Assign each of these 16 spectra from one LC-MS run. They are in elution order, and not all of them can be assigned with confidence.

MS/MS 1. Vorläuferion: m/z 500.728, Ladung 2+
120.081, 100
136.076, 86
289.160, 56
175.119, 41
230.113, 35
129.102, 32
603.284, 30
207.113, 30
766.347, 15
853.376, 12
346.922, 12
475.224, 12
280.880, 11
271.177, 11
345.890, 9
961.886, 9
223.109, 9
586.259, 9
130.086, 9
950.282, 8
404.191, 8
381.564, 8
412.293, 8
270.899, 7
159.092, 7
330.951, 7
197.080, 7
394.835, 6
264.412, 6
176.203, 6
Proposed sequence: FSYQAN(+0.98)NR (confidence 85%) / FSYQANN(+0.98)R (confidence 10%)
Same sequence; the site is what is uncertain.
Identified fragments for the leading candidate: 175.119 y_1 | 289.160 y_2 | 404.191 y_3 | 475.224 y_4 | 603.284 y_5 | 766.347 y_6 | 853.376 y_7 | 586.259 y_5-NH3 | 207.113 a_2 | 120.081 imm(F) | 136.076 imm(Y)

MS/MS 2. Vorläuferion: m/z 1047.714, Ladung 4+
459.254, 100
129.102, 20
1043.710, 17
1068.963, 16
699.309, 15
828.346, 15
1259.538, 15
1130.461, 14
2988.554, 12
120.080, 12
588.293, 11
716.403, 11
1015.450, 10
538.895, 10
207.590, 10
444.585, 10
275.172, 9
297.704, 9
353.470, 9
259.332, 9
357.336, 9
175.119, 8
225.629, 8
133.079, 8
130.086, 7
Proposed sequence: SSSNSHVESNTFQNKEETEVNADSAEQQNYDKEPSQK isolated at M+2 (confidence 25%) / SSSNSHVESNTFQN(+0.98)KEETEVNADSAEQQNYDKEPSQK isolated at M+1 (confidence 15%) / SSSNSHVESNTFQNKEETEVN(+0.98)ADSAEQQNYDKEPSQK isolated at M+1 (confidence 5%) / SSSNSHVESNTFQNKEETEVNADSAEQQN(+0.98)YDKEPSQK isolated at M+1 (confidence 5%) / something else (confidence 50%)
The extra dalton could be deamidation or an isotope peak.
Identified fragments for the leading candidate: 275.172 y_2 | 459.254 y_4 | 588.293 y_5 | 716.403 y_6 | 699.309 b_7 | 828.346 b_8 | 1130.461 b_11 | 129.102 y_1-H2O | 130.086 y_1-NH3 | 1259.538 b_12-H2O | 120.080 imm(F)

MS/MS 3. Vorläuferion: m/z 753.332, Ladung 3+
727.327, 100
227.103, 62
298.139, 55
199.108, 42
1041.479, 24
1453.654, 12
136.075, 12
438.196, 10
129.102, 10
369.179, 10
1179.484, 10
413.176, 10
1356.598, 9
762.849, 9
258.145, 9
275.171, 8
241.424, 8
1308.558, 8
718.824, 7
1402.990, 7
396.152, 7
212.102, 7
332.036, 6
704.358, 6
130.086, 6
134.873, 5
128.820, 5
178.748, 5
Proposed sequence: YDPEAASAPGSGNPCHEASAAQK (confidence 90%)
Identified fragments: 275.171 y_2 | 704.358 y_7 | 1041.479 y_10 | 1356.598 y_14 | 1453.654 y_15 | 727.327 y_15^2+ | 762.849 y_16^2+ | 129.102 y_1-H2O | 130.086 y_1-NH3 | 258.145 y_2-NH3 | 199.108 PE-CO internal | 212.102 NP internal | 227.103 PE internal | 298.139 PEA internal | 369.179 PEAA internal | 413.176 PGSGN internal | 136.075 imm(Y)

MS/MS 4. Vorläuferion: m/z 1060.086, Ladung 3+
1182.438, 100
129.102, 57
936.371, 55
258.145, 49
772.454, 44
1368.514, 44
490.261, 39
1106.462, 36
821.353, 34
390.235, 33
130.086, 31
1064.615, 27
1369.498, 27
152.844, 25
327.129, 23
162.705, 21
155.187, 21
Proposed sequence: SRAFEDDDMDADNTEDDKDEADDASQQK isolated at M+2 (confidence 60%) / something else (confidence 40%)
Identified fragments: 490.261 y_4 | 1106.462 y_10 | 821.353 b_7 | 936.371 b_8 | 1182.438 b_10 | 1368.514 b_12 | 129.102 y_1-H2O | 130.086 y_1-NH3 | 258.145 y_2-NH3

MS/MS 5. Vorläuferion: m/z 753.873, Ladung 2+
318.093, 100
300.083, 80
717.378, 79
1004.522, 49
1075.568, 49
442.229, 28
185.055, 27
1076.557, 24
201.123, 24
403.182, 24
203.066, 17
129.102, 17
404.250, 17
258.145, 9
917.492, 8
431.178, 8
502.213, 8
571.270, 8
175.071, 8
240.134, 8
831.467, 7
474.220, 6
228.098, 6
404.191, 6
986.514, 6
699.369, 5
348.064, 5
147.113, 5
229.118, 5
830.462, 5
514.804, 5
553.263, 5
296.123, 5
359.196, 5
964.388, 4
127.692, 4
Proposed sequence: DSDIASSLPSEKEK isolated at M+1 (confidence 99%)
Identified fragments: 147.113 y_1 | 404.250 y_3 | 717.378 y_6 | 830.462 y_7 | 917.492 y_8 | 1004.522 y_9 | 1075.568 y_10 | 203.066 b_2 | 318.093 b_3 | 431.178 b_4 | 502.213 b_5 | 129.102 y_1-H2O | 258.145 y_2-H2O | 699.369 y_6-H2O | 986.514 y_9-H2O | 185.055 b_2-H2O | 300.083 b_3-H2O | 175.071 a_2 | 403.182 a_4 | 474.220 a_5 | 201.123 SL internal | 229.118 DI internal | 442.229 PSEK internal | 571.270 PSEKE internal | 831.467 y_7 iso1

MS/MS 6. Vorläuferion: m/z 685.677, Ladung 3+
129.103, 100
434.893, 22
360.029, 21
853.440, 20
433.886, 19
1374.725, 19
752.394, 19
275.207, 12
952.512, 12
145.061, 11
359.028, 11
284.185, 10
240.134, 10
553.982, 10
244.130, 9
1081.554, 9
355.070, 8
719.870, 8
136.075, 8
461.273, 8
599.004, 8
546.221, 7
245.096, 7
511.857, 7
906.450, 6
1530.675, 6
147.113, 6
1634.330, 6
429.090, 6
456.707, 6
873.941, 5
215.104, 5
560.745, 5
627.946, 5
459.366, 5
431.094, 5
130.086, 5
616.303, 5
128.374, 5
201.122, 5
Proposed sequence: SGVDEKPM(+15.99)IEVTYQGEKK isolated at M+1 (confidence 98%)
Identified fragments: 147.113 y_1 | 275.207 y_2 | 461.273 y_4 | 752.394 y_6 | 853.440 y_7 | 952.512 y_8 | 1081.554 y_9 | 719.870 y_12^2+ | 145.061 b_2 | 244.130 b_3 | 129.103 y_1-H2O | 130.086 y_1-NH3 | 1374.725 y_12-CH4SO | 136.075 imm(Y)

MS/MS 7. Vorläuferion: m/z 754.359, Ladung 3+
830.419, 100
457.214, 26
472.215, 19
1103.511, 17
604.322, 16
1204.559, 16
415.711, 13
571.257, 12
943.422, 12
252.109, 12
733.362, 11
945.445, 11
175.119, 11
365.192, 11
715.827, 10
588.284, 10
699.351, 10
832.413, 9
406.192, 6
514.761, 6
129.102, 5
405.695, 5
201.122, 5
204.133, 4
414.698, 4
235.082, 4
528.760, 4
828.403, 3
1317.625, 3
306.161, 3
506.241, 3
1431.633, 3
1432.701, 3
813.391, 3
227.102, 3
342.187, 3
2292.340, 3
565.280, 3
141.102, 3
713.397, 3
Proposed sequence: RNADNKEDLTSADPEGQIMR isolated at M+1 (confidence 99%)
Identified fragments: 175.119 y_1 | 306.161 y_2 | 604.322 y_5 | 733.362 y_6 | 830.419 y_7 | 415.711 y_7^2+ | 945.445 y_8 | 1103.511 y_10 | 1204.559 y_11 | 1317.625 y_12 | 342.187 b_3 | 457.214 b_4 | 571.257 b_5 | 699.351 b_6 | 828.403 b_7 | 414.698 b_7^2+ | 943.422 b_8 | 472.215 b_8^2+ | 528.760 b_9^2+ | 715.827 b_13^2+ | 813.391 y_7-NH3 | 405.695 b_7-H2O^2+ | 406.192 b_7-NH3^2+ | 227.102 PE internal

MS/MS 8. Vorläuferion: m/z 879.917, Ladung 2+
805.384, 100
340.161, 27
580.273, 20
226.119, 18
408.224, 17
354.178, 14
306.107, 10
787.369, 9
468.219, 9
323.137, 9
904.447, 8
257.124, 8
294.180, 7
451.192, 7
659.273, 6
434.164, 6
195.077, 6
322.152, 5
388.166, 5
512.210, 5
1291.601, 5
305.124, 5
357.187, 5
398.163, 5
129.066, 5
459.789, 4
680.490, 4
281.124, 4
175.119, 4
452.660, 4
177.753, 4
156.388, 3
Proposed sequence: NPQQMQQVPQGN(+0.98)NFK (confidence 95%)
Identified fragments: 294.180 y_2 | 408.224 y_3 | 580.273 y_5 | 805.384 y_7 | 904.447 y_8 | 1291.601 y_11 | 340.161 b_3 | 468.219 b_4 | 195.077 b_2-NH3 | 322.152 b_3-H2O | 323.137 b_3-NH3 | 451.192 b_4-NH3 | 226.119 PQ internal | 257.124 QQ internal | 354.178 PQQ internal | 388.166 QQM internal | 398.163 PQGN(+0.98) internal | 434.164 GN(+0.98)NF internal | 512.210 PQGN(+0.98)N internal | 659.273 PQGN(+0.98)NF internal

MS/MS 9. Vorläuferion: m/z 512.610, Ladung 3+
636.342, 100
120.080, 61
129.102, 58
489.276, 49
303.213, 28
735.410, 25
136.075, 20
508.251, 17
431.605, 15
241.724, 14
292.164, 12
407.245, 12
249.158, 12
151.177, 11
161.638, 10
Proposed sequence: KYLYTMVFADRK isolated at M+1 (confidence 90%)
Identified fragments: 303.213 y_2 | 489.276 y_4 | 636.342 y_5 | 735.410 y_6 | 292.164 b_2 | 129.102 y_1-H2O | 120.080 imm(F) | 136.075 imm(Y)

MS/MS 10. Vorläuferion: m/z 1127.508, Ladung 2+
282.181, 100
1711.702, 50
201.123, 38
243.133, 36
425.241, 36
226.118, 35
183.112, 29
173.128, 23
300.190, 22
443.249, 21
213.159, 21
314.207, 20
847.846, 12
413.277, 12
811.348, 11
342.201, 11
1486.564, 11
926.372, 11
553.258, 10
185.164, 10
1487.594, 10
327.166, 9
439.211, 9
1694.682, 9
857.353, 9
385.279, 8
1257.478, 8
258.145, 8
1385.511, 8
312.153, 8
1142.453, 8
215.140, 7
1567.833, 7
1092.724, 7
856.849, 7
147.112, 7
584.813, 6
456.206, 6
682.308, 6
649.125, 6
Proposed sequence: VTVLEPQTENSEDEENYEK isolated at M+1 (confidence 99%)
Identified fragments: 147.112 y_1 | 439.211 y_3 | 553.258 y_4 | 682.308 y_5 | 811.348 y_6 | 926.372 y_7 | 1142.453 y_9 | 1385.511 y_11 | 1486.564 y_12 | 1711.702 y_14 | 201.123 b_2 | 300.190 b_3 | 413.277 b_4 | 258.145 y_2-H2O | 1694.682 y_14-NH3 | 847.846 y_14-NH3^2+ | 183.112 b_2-H2O | 282.181 b_3-H2O | 173.128 a_2 | 385.279 a_4 | 185.164 VL-CO internal | 213.159 VL internal | 215.140 LE-CO internal | 226.118 PQ internal | 243.133 LE internal | 314.207 TVL internal | 327.166 PQT internal | 342.201 VLE internal | 443.249 TVLE internal | 456.206 EPQT internal

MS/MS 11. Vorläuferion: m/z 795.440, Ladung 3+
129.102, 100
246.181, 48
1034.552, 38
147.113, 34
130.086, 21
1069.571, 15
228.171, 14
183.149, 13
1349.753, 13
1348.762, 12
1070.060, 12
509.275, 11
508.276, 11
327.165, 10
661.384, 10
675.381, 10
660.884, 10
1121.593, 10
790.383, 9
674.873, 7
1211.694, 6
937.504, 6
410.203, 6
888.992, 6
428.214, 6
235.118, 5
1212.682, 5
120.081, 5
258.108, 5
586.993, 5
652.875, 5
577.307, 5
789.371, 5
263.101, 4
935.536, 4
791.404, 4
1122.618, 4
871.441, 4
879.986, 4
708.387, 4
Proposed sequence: KVGEAAKLEATLHPTQTVFDVK isolated at M+2 (confidence 90%)
Identified fragments: 147.113 y_1 | 246.181 y_2 | 508.276 y_4 | 708.387 y_6 | 937.504 y_8 | 1034.552 y_9 | 228.171 b_2 | 1211.694 b_12 | 1348.762 b_13 | 674.873 b_13^2+ | 129.102 y_1-H2O | 130.086 y_1-NH3 | 577.307 y_10-H2O^2+ | 1069.571 y_20-NH3^2+ | 879.986 b_17-NH3^2+ | 235.118 HP internal | 258.108 GEA internal | 263.101 FD internal | 327.165 PTQ internal | 428.214 PTQT internal | 120.081 imm(F) | 675.381 b_13^2+ iso1

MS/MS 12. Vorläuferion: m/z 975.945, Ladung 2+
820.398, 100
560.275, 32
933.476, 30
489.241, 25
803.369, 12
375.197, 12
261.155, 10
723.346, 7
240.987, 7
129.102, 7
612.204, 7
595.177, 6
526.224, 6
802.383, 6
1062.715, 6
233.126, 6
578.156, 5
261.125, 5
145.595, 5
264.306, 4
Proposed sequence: NGNDNNM(+15.99)QLLPYANNNK isolated at M+1 (confidence 90%)
Identified fragments: 261.155 y_2 | 375.197 y_3 | 489.241 y_4 | 560.275 y_5 | 723.346 y_6 | 820.398 y_7 | 933.476 y_8 | 129.102 y_1-H2O | 803.369 y_7-NH3 | 612.204 b_6-NH3

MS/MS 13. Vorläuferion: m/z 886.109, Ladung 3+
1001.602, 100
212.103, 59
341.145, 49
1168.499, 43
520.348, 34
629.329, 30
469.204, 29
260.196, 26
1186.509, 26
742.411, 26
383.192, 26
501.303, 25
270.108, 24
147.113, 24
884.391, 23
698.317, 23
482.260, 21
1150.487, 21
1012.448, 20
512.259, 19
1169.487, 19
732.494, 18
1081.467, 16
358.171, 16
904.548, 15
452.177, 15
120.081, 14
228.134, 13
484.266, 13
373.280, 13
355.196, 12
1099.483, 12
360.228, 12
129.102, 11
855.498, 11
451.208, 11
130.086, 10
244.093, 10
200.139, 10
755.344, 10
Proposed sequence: INFHGEGEQSSPNEQPGDLVFIIK isolated at M+1 (confidence 98%)
Identified fragments: 147.113 y_1 | 260.196 y_2 | 373.280 y_3 | 520.348 y_4 | 732.494 y_6 | 904.548 y_8 | 1001.602 y_9 | 501.303 y_9^2+ | 228.134 b_2 | 512.259 b_4 | 698.317 b_6 | 755.344 b_7 | 884.391 b_8 | 1012.448 b_9 | 1099.483 b_10 | 1186.509 b_11 | 129.102 y_1-H2O | 130.086 y_1-NH3 | 358.171 b_3-NH3 | 1081.467 b_10-H2O | 1168.499 b_11-H2O | 1169.487 b_11-NH3 | 200.139 a_2 | 484.266 a_4 | 212.103 PN internal | 244.093 NE internal | 270.108 PGD internal | 341.145 PNE internal | 360.228 LVF internal | 383.192 PGDL internal | 469.204 PNEQ internal | 482.260 PGDLV internal | 629.329 PGDLVF internal | 120.081 imm(F)

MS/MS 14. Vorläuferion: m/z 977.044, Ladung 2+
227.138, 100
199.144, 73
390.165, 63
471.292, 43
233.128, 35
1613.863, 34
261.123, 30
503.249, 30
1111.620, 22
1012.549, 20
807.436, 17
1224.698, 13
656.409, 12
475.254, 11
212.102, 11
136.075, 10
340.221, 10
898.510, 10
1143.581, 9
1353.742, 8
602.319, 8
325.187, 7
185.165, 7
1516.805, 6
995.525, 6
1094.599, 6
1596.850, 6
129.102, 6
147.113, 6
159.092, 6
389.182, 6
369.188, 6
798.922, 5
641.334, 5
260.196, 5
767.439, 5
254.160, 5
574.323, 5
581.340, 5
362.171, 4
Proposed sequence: (+26.02)-SLLPYEIVNNQGKPNIK (confidence 70%) / something else (confidence 30%)
Identified fragments: 147.113 y_1 | 260.196 y_2 | 471.292 y_4 | 656.409 y_6 | 898.510 y_8 | 1012.549 y_9 | 1111.620 y_10 | 1224.698 y_11 | 1353.742 y_12 | 1516.805 y_13 | 1613.863 y_14 | 807.436 y_14^2+ | 227.138 b_2 | 340.221 b_3 | 129.102 y_1-H2O | 767.439 y_7-NH3 | 995.525 y_9-NH3 | 1094.599 y_10-NH3 | 1596.850 y_14-NH3 | 798.922 y_14-NH3^2+ | 199.144 a_2 | 212.102 PN internal | 233.128 PY-CO internal | 261.123 PY internal | 325.187 PNI internal | 390.165 PYE internal | 503.249 LPYE internal | 602.319 PYEIV internal | 136.075 imm(Y)

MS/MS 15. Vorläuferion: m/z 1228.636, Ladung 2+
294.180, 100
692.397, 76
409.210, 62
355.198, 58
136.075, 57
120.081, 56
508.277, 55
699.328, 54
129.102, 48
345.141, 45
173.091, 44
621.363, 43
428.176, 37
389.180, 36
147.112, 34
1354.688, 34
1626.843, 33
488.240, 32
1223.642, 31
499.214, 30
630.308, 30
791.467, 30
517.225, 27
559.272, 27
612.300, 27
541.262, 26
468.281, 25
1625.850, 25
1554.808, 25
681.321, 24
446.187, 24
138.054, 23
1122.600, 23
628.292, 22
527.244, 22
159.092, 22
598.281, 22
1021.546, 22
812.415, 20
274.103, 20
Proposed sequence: TAISDAASIASLMTTTEVAIVDFK isolated at M+1 (confidence 99%)
Identified fragments: 147.112 y_1 | 294.180 y_2 | 409.210 y_3 | 508.277 y_4 | 621.363 y_5 | 692.397 y_6 | 791.467 y_7 | 1021.546 y_9 | 1122.600 y_10 | 1223.642 y_11 | 1354.688 y_12 | 1554.808 y_14 | 1625.850 y_15 | 173.091 b_2 | 488.240 b_5 | 559.272 b_6 | 630.308 b_7 | 129.102 y_1-H2O | 355.198 b_4-H2O | 541.262 b_6-H2O | 612.300 b_7-H2O | 699.328 b_8-H2O | 812.415 b_9-H2O | 274.103 SDA internal | 345.141 SDAA internal | 120.081 imm(F) | 1626.843 y_15 iso1

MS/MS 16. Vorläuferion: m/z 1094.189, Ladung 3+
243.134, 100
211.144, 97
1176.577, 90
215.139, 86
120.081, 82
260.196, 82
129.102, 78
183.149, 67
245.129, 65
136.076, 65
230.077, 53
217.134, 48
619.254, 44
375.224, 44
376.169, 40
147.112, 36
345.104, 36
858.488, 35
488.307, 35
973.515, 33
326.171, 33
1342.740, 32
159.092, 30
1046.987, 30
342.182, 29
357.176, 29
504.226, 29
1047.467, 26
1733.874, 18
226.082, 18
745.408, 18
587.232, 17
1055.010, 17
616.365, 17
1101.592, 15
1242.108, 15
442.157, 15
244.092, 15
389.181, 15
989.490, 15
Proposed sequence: IENDDPLMPFMQDFEDIQKDIEQLDIK isolated at M+1 (confidence 99%)
Identified fragments: 147.112 y_1 | 260.196 y_2 | 375.224 y_3 | 488.307 y_4 | 616.365 y_5 | 745.408 y_6 | 858.488 y_7 | 973.515 y_8 | 1342.740 y_11 | 1733.874 y_14 | 1176.577 y_19^2+ | 1242.108 y_20^2+ | 243.134 b_2 | 357.176 b_3 | 587.232 b_5 | 129.102 y_1-H2O | 215.139 a_2 | 183.149 PL-CO internal | 211.144 PL internal | 217.134 PF-CO internal | 226.082 EN-H2O internal | 230.077 ND internal | 244.092 EN internal | 245.129 PF internal | 326.171 DPL internal | 342.182 PLM internal | 345.104 NDD internal | 376.169 MPF internal | 442.157 NDDP internal | 504.226 PFMQ internal | 619.254 PFMQD internal | 120.081 imm(F)

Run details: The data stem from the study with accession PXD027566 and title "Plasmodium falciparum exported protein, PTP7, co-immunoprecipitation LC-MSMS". Material from Plasmodium falciparum 3D7 was analysed. Trophozoite-infected RBCs lysed in 1% Triton X-100; GFP-Trap pull-down; on-bead elution with formic acid/trifluoroethanol, TCEP reduction, trypsin digestion; ESI LC-MS/MS on Q Exactive HF. Conditions of this sample: material: infected red blood cells, mid-trophozoite stage; genotype: PTP7-GFP endogenous tag; treatment: GFP-Trap pull-down of PTP7-GFP; time: mid-trophozoite stage; medium: RPMI 1640 with human serum and AlbuMAX II, human red blood cells; extract: co-immunoprecipitation eluate (GFP-Trap). Cleaved with trypsin. The instrument was Q Exactive HF.